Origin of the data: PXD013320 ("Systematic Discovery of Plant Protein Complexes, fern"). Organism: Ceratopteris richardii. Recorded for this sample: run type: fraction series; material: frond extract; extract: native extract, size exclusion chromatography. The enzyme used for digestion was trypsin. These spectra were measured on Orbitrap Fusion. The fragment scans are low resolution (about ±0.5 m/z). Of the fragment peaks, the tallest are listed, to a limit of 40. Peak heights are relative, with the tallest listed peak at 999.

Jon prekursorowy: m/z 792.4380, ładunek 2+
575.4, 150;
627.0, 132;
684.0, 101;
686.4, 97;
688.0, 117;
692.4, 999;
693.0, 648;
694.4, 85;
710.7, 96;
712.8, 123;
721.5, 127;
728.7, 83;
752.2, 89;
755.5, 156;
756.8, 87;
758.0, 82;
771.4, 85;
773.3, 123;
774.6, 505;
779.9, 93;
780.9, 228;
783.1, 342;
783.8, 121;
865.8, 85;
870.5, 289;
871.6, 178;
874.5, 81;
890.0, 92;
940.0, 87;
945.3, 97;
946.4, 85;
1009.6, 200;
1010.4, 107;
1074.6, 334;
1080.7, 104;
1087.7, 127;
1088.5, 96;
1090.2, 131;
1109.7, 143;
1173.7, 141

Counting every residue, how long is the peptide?
Residues: 14.

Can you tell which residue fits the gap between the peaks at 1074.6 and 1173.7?
That is a gap of 99.1, so it matches valine (V) (residue mass 99.1).

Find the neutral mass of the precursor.
Evaluating 2 × (m/z − 1.00728) gives 1582.861 Da.

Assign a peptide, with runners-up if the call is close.
- ISPLVEADALEWLK - near certain, 99%

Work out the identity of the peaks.
692.4 is y12++ or b7-H2O, 783.1 is parent-H2O++, 1074.6 is y9, 1009.6 is b10, 575.4 is y4, 1173.7 is y10, 1010.4 is b10 13C, 874.5 is y7

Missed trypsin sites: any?
Missed cleavages: none.